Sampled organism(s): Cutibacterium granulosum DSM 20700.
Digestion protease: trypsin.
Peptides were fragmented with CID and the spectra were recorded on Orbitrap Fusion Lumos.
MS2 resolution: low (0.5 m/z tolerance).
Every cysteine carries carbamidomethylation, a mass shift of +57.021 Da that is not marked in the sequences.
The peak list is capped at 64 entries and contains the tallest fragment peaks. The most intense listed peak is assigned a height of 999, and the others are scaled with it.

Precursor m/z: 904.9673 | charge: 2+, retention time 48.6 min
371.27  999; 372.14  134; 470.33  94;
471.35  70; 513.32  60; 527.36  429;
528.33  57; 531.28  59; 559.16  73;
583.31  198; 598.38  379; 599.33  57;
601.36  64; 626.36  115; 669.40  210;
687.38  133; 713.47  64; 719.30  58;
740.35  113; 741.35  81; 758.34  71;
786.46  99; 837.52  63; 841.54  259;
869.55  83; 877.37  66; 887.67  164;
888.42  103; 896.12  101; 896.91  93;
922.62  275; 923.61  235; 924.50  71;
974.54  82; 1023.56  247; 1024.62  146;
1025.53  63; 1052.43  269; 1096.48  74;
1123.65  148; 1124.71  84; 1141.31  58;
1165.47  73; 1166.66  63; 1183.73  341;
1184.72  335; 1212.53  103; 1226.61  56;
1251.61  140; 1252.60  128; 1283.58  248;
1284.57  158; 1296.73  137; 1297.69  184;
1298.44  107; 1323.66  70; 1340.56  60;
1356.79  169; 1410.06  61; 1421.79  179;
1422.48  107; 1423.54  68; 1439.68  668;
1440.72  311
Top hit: AAEQLLCTPLEGLHEK, probability 0.99
Molecular formula: C78H129N21O26S | Calculated monoisotopic mass: 1807.9138 Da | Precursor error: +3.4 ppm | Cleavages seen: 6 of 15 | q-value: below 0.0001 | Taxon: Cutibacterium granulosum | Precursor neutral mass: 1807.920 Da | Order not fixed by the main ion series: A1-L5, P9-E11, L13-K16
Explained peaks: y5 (583.31), y8 (922.62), y9 (1023.56), y10 (1183.73), y11 (1296.73), b5 (513.32), b6 (626.36), b7 (786.46), b8 (887.67), b11 (1226.61), b12 (1283.58), y10-H2O (1165.47), a6 (598.38), a7 (758.34), b8-H2O or y15++ (869.55), precursor-H2O++ (896.12), y9 isotope (1024.62), b12 isotope (1284.57)